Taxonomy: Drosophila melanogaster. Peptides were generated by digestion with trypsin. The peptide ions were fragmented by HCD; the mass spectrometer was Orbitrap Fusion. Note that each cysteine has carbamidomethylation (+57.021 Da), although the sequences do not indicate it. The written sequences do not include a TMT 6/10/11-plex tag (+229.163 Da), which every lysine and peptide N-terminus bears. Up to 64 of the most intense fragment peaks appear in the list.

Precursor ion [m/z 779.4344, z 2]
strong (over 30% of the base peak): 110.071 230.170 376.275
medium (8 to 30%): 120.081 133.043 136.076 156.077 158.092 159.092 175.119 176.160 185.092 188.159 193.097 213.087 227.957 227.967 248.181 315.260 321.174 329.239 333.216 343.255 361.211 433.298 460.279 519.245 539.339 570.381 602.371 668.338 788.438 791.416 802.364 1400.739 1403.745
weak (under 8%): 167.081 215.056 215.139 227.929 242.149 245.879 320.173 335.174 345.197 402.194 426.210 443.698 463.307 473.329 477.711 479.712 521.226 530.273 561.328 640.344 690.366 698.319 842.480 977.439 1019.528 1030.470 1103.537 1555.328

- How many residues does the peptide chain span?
  The peptide has 9 residues.

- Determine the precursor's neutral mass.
  Subtract 1.00728 from the m/z and multiply the result by 2: 1556.854 Da.

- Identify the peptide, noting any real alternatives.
  MVTETIDYK [0.99]

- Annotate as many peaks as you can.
  230.170 = whole tag, 376.275 = y1, 539.339 = y2, 136.076 = imm Y, 361.211 = b1, 333.216 = a1, 460.279 = b2, 791.416 = b5, 1019.528 = b7, 690.366 = b4, 561.328 = b3